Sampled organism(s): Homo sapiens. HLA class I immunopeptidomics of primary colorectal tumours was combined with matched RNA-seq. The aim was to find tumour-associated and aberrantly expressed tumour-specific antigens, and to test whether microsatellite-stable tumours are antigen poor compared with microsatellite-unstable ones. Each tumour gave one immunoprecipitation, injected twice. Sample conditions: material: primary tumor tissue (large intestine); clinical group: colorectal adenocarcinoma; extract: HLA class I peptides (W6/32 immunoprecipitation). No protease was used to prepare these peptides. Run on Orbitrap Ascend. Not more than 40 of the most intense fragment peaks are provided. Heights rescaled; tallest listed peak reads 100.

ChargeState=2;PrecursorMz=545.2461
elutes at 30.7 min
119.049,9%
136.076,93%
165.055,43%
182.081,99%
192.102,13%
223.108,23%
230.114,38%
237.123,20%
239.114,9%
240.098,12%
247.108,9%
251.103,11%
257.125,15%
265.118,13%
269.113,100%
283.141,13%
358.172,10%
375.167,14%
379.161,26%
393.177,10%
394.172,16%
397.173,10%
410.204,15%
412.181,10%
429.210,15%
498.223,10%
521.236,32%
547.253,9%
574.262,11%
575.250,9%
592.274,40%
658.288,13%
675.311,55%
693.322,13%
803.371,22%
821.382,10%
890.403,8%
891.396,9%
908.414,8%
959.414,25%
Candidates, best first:
#1 YTQQATQSY [very strong]
PTMs: none
Elemental formula: C47H68N12O18
Theoretical neutral mass: 1088.4775 Da
Error: +0.2 ppm
Intensity explained: 76%
Taxon: Homo sapiens
Measured neutral mass: 1088.478 Da
Residues whose order the peaks leave open: Y1-T2
Fragment annotation: 269.113 = y2, 182.081 = y1, 136.076 = Y immonium, 675.311 = b6-18, 592.274 = b5, 230.114 = int. TQ, 521.236 = b4, 379.161 = y3-18, 803.371 = b7-18, 237.123 = a2, 429.210 = int. TQQA, 257.125 = int. QQ, 375.167 = b3-18, 693.322 = b6, 265.118 = b2, 574.262 = b5-18, 251.103 = y2-18, 498.223 = y4, 397.173 = y3, 393.177 = b3, 358.172 = int. TQQ, 821.382 = b7, 247.108 = b2-18, 575.250 = b5-17, 890.403 = b8-18, 908.414 = b8